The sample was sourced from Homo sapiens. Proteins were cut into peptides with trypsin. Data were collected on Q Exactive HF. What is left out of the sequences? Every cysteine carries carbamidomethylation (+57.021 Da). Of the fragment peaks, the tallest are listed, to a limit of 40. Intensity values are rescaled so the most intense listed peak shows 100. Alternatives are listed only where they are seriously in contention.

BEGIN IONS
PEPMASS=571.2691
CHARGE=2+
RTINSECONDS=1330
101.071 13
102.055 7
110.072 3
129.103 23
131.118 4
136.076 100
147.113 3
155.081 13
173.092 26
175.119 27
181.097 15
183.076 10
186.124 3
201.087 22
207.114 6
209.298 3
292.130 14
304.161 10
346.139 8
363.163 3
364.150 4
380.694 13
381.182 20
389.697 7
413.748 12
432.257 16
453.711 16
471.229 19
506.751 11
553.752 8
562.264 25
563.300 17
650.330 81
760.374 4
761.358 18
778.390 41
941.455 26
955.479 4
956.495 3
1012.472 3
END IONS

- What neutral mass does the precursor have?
  With 1.00728 as the proton mass, (m/z − 1.00728) × 2 = 1140.524 Da.

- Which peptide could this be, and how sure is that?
  EAYQSMKER (near certain)

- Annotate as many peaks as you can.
  175.119 (y(1)), 304.161 (y(2)), 432.257 (y(3)), 563.300 (y(4)), 650.330 (y(5)), 778.390 (y(6)), 389.697 (y(6)²⁺), 941.455 (y(7)), 471.229 (y(7)²⁺), 506.751 (y(8)²⁺), 201.087 (b(2)), 364.150 (b(3)), 760.374 (y(6)-H2O), 761.358 (y(6)-NH3), 380.694 (y(6)-H2O²⁺), 381.182 (y(6)-NH3²⁺), 183.076 (b(2)-H2O), 346.139 (b(3)-H2O), 102.055 (a(1)), 173.092 (a(2)), 562.264 (prec-H2O²⁺), 292.130 (YQ internal), 101.071 (immonium Q), 136.076 (immonium Y)

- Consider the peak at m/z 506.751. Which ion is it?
  That's y(8)²⁺ at m/z 506.751, in other words the last 8 residues (AYQSMKER), charge 2+.

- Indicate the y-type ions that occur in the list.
  y1, y2, y3, y4, y5, y6, y7 and y8.

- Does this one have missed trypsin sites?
  Total missed: 1 (after K7).

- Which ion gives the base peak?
  m/z 136.076 is labelled immonium Y, which refers to the immonium ion of tyrosine.